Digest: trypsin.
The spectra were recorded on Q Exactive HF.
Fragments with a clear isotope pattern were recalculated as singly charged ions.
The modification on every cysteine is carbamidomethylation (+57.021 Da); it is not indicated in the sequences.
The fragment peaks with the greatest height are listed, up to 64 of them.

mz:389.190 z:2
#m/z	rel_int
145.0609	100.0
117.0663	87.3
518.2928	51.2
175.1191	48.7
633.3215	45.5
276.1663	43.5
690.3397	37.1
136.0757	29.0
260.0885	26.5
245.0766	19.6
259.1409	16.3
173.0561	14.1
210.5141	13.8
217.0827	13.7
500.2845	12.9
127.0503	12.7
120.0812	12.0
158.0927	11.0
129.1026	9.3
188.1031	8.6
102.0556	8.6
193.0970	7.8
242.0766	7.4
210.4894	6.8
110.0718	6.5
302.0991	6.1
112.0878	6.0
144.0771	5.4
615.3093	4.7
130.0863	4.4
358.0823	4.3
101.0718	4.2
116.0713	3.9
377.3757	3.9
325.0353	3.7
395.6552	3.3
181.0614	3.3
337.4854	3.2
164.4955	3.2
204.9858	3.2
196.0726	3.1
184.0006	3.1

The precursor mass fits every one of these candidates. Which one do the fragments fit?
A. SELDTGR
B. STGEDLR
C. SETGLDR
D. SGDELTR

Candidate D.

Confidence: 0.99
Peak identities: 145.0609: b2, 117.0663: a2, 518.2928: y4, 175.1191: y1, 633.3215: y5, 276.1663: y2, 690.3397: y6, 260.0885: b3, 245.0766: DE internal, 259.1409: y2-NH3, 173.0561: GD internal, 217.0827: DE-CO internal, 500.2845: y4-H2O, 127.0503: b2-H2O, 158.0927: y1-NH3, 102.0556: Imm-E, 242.0766: b3-H2O, 302.0991: GDE internal, 112.0878: Imm-R-NH3, 615.3093: y5-H2O